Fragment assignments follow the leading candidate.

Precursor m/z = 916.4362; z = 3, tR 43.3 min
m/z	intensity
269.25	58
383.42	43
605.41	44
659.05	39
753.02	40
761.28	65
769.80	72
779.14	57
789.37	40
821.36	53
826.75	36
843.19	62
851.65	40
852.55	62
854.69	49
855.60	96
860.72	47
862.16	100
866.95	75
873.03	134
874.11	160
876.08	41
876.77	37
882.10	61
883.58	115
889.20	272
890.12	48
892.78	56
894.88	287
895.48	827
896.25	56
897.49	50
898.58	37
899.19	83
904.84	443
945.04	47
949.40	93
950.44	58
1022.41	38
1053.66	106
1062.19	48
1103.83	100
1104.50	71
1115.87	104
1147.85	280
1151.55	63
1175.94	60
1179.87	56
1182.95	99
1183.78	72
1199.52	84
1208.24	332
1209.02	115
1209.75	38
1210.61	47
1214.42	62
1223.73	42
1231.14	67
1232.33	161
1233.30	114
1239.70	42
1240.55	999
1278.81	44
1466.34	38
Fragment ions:
269.25,b(2)
769.80,b(15)^2+
789.37,b(7)
873.03,y(25)^3+
949.40,y(9)
950.44,y(9) isotope
1053.66,y(20)^2+
1103.83,y(21)^2+
1147.85,y(22)^2+
1182.95,y(23)^2+
1209.75,y(11)
1240.55,y(24)^2+
Top hit: MHNASTM[Oxidation]AGM[Oxidation]AFANAFLGISHSIAHK (confident)
Elemental formula: C118H183N35O35S3 | Explained intensity: 29% | Protein match: Aldehyde-alcohol dehydrogenase (C8U37_1337, A0A2T5I843) | Taxon: Trichococcus patagoniensis

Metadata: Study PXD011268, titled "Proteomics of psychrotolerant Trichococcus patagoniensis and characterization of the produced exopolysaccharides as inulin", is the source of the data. Sample species: Trichococcus patagoniensis. Sample conditions: strain: DSM 18806T; material: cells; treatment: growth at 30 °C; extract: French press lysate, in-gel tryptic digest; fraction: gel slice a. Protein digestion was performed with trypsin. Which instrument and fragmentation? LTQ Orbitrap and CID. Low-resolution MS/MS; allow 0.5 m/z on fragment masses.